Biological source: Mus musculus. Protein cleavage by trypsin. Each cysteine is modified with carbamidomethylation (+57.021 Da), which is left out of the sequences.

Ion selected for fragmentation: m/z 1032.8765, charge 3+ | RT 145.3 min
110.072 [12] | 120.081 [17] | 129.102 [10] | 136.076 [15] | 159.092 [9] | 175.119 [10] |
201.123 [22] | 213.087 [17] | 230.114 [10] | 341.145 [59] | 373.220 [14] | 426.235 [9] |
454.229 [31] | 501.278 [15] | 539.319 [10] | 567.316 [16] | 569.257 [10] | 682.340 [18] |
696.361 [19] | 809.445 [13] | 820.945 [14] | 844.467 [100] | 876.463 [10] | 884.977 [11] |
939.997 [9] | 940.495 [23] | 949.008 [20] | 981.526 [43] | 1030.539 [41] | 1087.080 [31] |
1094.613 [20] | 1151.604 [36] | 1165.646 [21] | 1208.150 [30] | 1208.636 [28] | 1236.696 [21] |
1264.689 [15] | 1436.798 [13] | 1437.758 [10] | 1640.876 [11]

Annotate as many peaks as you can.
175.119 (y1 +R), 373.220 (y3 +PT), 501.278 (y4 +Q), 844.467 (y7 +PFV), 981.526 (y8 +H), 1094.613 (y9 +L), 1165.646 (y10 +A), 1236.696 (y11 +A), 1436.798 (y13 +SL), 1640.876 (y15 +GF), 820.945 (y15++), 884.977 (y16++ +Q), 949.008 (y17++ +Q), 1030.539 (y18++ +Y), 1087.080 (y19++ +L), 1151.604 (y20++ +E), 1208.150 (y21++ +L), 1264.689 (y22++ +L), 569.257 (b5), 682.340 (b6 +L), 876.463 (y16-NH3++), 939.997 (y17-H2O++), 940.495 (y17-NH3++), 201.123 (a2), 213.087 (int PD), 341.145 (int PDQ), 426.235 (int VQPT), 454.229 (int LPDQ), 567.316 (int PDQLL), 696.361 (int PDQLLE), 110.072 (H immonium), 120.081 (F immonium), 136.076 (Y immonium)

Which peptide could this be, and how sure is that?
{"DLPDQLLELYQQGFSLAALHPFVQPTR": 0.99}